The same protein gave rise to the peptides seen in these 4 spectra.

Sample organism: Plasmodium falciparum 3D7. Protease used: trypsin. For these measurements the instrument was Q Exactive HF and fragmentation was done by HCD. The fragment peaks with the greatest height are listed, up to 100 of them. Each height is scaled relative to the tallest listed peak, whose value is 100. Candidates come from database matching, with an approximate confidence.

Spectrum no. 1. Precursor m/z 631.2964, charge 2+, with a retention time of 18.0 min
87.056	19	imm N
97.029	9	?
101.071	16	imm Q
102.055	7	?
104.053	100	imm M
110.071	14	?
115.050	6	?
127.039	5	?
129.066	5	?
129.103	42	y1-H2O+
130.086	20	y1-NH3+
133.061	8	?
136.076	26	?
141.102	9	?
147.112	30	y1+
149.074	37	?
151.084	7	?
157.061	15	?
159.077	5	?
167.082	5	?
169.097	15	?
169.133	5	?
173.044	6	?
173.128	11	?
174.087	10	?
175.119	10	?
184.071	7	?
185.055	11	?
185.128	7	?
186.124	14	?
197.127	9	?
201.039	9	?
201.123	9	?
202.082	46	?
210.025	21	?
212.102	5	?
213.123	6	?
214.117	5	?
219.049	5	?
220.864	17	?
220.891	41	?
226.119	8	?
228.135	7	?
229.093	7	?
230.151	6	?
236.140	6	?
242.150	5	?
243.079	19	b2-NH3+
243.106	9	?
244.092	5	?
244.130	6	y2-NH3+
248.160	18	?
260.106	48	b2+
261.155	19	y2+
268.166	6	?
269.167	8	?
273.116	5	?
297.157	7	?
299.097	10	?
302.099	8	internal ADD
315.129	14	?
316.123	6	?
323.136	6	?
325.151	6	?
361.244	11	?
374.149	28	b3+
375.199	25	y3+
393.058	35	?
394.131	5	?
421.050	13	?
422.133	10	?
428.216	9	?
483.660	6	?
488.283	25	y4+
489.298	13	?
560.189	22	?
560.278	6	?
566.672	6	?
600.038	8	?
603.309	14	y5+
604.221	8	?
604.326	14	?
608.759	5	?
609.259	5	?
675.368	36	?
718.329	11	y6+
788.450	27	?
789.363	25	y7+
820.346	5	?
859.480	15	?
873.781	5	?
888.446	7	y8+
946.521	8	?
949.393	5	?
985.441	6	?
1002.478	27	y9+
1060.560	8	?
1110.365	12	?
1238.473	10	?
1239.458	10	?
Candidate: MQNVADDLNNK
Chance of being right: 99%

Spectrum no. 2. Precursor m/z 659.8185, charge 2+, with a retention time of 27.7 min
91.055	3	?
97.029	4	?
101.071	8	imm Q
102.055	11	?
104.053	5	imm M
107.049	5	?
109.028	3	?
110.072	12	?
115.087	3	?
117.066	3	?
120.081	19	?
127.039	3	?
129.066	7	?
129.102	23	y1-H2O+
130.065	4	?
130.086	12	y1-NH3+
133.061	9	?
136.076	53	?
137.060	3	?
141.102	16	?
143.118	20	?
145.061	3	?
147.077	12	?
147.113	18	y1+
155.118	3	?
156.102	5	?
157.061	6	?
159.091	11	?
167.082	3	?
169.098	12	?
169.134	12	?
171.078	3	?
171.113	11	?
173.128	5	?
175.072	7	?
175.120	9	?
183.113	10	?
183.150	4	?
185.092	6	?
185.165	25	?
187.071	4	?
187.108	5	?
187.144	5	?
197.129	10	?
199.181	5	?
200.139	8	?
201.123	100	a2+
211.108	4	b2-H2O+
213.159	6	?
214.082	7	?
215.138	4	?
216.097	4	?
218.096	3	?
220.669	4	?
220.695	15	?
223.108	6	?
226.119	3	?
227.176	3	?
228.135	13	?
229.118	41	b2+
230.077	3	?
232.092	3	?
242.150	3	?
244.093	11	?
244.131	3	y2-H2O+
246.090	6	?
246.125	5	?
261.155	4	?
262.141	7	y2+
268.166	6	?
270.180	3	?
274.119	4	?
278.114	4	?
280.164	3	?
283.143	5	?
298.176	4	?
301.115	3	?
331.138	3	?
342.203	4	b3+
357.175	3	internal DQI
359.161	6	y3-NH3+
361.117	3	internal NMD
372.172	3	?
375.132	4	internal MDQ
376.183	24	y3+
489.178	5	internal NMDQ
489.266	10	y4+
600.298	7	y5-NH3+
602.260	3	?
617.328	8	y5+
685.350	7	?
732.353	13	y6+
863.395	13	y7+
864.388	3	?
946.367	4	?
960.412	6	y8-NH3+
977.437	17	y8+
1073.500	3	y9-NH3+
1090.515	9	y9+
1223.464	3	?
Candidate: DILNMDQINDK
Chance of being right: 99%

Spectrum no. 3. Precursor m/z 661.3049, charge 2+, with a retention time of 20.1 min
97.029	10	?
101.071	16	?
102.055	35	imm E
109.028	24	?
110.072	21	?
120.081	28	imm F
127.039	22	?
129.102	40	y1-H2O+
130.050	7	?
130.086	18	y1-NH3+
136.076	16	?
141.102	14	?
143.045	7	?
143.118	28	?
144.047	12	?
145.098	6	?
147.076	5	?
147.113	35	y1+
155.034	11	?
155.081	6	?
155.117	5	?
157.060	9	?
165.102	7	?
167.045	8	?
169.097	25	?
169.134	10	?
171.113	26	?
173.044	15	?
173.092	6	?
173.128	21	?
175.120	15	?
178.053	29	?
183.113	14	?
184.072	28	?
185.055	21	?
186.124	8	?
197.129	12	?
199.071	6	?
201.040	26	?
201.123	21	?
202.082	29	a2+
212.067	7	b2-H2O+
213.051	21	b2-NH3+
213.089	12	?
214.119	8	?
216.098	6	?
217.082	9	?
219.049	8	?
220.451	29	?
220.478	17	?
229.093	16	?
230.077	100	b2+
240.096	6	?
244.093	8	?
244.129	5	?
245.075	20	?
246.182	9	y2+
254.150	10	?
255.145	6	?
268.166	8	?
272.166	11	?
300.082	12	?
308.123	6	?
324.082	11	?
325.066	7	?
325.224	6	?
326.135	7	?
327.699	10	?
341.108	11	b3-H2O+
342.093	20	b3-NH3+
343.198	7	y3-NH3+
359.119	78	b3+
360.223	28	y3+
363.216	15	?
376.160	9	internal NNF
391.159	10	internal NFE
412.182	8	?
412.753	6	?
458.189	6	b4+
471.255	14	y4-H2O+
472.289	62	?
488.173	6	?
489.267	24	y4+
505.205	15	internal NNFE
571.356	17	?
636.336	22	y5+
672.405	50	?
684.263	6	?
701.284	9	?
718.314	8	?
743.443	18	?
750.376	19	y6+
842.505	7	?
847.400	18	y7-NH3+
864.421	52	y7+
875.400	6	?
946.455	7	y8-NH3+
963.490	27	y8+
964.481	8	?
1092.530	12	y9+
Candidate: NDEVNNFENVK
Chance of being right: 99%

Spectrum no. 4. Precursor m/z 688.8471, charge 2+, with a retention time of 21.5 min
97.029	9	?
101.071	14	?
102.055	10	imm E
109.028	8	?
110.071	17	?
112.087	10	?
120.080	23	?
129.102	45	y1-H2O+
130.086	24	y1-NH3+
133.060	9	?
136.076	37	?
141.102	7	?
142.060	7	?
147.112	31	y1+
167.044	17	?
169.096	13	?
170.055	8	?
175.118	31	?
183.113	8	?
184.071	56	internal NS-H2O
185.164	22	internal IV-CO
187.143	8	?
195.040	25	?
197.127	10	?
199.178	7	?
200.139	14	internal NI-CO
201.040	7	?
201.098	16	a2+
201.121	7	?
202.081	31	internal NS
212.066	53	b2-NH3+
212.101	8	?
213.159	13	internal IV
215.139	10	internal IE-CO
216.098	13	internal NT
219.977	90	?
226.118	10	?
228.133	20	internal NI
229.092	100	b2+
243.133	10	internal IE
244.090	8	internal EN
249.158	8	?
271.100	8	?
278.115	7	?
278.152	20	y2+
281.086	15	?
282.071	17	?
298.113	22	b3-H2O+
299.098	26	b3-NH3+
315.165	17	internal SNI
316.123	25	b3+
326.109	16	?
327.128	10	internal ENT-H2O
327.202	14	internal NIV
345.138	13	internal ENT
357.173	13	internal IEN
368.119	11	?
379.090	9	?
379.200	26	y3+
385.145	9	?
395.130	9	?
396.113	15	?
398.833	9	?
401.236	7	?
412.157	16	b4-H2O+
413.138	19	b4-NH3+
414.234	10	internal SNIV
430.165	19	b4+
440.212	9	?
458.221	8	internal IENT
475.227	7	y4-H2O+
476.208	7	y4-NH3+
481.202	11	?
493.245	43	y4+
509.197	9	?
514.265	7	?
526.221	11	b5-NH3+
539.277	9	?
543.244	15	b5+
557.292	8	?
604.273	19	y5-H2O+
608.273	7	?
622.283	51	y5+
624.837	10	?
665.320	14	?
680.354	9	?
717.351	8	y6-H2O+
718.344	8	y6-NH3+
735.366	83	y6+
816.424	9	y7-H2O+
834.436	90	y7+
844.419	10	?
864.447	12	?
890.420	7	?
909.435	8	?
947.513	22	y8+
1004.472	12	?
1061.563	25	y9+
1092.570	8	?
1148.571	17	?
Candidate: NNSNIVIENTMK
Chance of being right: 99%

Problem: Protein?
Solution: Asparagine-rich protein (PF3D7_0410800, Q9U0I0).

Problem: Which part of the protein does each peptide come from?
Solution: NNSNIVIENTMK (512-523), DILNMDQINDK (526-536), NDEVNNFENVK (696-706), MQNVADDLNNK (1255-1265).

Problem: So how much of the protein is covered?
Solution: They cover 45 of 1298 residues (3%).